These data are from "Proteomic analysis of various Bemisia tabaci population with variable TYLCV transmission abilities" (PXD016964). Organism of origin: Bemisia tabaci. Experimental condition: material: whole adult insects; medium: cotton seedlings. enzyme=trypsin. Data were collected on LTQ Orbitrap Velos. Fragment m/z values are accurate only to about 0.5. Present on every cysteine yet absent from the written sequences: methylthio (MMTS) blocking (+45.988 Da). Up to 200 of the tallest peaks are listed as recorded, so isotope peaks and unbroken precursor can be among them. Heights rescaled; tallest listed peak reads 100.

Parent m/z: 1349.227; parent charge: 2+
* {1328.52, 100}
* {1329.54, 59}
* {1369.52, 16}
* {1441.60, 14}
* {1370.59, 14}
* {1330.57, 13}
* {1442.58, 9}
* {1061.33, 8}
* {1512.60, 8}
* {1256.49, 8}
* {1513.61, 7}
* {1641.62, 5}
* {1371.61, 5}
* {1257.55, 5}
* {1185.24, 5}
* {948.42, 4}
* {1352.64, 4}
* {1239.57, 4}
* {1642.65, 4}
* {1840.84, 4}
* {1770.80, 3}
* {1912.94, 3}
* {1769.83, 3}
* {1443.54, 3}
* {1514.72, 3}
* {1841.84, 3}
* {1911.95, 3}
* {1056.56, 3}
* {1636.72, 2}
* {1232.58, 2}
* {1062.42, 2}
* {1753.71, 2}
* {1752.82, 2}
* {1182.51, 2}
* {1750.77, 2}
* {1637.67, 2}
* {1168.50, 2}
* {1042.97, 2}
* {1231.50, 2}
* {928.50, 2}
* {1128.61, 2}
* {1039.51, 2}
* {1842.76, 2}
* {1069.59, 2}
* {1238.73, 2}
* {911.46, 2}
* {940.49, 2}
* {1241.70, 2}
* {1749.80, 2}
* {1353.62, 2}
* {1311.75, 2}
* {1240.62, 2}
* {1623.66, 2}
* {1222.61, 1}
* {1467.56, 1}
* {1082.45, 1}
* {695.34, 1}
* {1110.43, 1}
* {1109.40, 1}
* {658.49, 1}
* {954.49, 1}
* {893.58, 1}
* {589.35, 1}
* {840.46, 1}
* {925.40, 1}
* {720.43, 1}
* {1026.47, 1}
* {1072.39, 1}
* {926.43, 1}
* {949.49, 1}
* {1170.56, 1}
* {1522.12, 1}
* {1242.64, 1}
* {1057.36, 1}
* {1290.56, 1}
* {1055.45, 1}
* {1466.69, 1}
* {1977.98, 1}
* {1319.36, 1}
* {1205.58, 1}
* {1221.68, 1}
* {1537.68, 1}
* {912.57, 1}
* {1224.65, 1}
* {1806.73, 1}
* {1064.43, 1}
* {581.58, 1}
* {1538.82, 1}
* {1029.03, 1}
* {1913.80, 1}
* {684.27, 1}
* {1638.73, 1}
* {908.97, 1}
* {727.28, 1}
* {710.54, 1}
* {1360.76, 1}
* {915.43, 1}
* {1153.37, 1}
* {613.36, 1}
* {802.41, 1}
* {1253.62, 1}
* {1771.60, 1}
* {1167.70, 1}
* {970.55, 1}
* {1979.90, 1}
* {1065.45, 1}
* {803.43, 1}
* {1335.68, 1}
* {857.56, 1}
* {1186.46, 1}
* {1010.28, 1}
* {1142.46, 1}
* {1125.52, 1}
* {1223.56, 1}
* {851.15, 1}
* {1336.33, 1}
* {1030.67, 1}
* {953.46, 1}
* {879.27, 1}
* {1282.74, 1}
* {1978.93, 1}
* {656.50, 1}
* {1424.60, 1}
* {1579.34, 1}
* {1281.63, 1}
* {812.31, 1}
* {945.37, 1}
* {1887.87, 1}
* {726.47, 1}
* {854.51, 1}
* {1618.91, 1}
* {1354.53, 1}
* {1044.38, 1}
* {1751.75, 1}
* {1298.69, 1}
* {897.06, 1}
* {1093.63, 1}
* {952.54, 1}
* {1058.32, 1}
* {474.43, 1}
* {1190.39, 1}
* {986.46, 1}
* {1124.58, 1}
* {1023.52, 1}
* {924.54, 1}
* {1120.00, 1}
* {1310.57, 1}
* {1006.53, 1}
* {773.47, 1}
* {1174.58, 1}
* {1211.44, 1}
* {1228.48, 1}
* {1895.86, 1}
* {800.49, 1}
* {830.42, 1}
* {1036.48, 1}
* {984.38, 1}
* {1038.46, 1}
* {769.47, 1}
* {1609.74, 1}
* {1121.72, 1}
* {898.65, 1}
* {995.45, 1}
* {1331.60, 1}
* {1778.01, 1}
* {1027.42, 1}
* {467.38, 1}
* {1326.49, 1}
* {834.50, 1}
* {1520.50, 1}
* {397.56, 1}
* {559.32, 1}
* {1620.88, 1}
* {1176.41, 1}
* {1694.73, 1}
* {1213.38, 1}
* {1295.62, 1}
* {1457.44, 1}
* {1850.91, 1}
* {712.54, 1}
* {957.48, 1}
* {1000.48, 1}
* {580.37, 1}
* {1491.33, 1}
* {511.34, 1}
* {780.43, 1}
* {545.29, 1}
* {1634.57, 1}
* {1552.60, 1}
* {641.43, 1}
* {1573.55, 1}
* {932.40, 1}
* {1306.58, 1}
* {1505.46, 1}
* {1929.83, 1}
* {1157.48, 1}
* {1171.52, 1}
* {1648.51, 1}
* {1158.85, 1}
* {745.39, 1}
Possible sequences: {"LAFLNVQAAQEALPGIIDIMAEELK": "near certain"}
Formula: C122H201N29O37S
Protein match: Glycerol-3-phosphate dehydrogenase (BEMITA_LOCUS6908, A0A9P0F3C6)
Species: Bemisia tabaci
Observed mass: 2696.439 Da
Residues the ladder does not order: L1-Q7, G15-I16, D18-K25
Assigned peaks: 928.50 = b9; 948.42 = y8; 949.49 = y8 isotope; 1056.56 = b10; 1061.33 = y9; 1062.42 = y9 isotope; 1168.50 = b11-NH3; 1231.50 = y11; 1239.57 = b12-NH3; 1240.62 = b12-NH3 isotope; 1256.49 = b12; 1257.55 = b12 isotope; 1328.52 = y12; 1329.54 = y12 isotope; 1352.64 = b13-NH3; 1353.62 = b13-NH3 isotope; 1369.52 = b13; 1370.59 = b13 isotope; 1441.60 = y13; 1442.58 = y13 isotope; 1512.60 = y14; 1513.61 = y14 isotope; 1636.72 = b16; 1637.67 = b16 isotope; 1641.62 = y15; 1642.65 = y15 isotope; 1752.82 = y16-NH3; 1753.71 = y16-NH3 isotope; 1769.83 = y16; 1770.80 = y16 isotope; 1840.84 = y17; 1841.84 = y17 isotope; 1911.95 = y18; 1912.94 = y18 isotope